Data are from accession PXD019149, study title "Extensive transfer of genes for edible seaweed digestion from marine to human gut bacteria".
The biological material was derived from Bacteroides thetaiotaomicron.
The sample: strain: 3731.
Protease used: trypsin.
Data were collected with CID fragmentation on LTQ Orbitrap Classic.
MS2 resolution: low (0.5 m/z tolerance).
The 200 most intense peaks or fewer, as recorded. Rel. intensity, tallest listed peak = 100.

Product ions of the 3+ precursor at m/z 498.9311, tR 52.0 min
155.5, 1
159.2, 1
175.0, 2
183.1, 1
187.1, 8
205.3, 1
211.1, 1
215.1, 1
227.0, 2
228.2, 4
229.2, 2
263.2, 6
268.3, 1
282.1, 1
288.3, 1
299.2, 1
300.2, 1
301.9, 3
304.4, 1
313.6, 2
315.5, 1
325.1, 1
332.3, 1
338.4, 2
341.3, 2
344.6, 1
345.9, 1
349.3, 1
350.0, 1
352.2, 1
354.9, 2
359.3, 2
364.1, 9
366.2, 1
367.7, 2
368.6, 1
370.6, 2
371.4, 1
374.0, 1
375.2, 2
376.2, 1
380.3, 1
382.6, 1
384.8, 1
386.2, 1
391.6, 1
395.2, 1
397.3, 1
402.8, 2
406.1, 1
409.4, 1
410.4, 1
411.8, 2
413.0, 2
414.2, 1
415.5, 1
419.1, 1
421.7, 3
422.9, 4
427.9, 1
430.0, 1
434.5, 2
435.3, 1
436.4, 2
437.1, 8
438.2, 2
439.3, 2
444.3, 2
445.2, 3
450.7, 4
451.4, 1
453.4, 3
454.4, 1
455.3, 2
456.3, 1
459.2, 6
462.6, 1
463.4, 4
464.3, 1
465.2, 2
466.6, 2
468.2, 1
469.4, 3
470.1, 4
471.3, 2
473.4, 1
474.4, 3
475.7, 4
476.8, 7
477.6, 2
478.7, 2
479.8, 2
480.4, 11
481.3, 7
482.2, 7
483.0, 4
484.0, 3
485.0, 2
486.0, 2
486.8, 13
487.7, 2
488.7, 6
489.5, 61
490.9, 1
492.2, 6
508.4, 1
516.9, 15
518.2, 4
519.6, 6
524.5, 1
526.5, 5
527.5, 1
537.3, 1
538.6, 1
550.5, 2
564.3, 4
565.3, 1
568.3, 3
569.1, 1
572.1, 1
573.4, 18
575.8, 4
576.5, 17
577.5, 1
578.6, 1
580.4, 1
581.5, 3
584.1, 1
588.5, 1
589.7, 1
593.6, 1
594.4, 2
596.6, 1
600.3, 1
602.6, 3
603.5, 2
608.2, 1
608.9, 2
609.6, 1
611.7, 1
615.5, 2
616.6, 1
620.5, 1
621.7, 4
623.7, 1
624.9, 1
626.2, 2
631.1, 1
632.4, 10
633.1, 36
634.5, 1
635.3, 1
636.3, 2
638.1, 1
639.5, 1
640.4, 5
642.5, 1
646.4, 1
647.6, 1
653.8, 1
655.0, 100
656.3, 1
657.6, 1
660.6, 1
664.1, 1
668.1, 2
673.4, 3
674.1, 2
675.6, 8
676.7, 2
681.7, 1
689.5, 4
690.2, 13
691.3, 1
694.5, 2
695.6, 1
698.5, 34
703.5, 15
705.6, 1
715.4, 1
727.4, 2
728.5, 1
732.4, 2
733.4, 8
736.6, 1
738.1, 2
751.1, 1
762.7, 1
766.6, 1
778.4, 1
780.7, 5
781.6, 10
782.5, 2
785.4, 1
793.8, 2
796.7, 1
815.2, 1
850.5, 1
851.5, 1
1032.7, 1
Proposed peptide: VSYLDISDGKLER 0.99
Modified residues: none; Calculated monoisotopic mass: 1493.7726 Da; Precursor error: -0.7 ppm; Share of listed intensity explained: 26%; Measured neutral mass: 1493.771 Da; Order not shown by the fragments: I6-R13
Peak labels: 187.1 -> b2, 437.1 -> y11(3+), 445.2 -> b4-H2O, 459.2 -> y8(2+), 516.9 -> y9(2+), 573.4 -> y10(2+), 655.0 -> y11(2+), 698.5 -> y12(2+)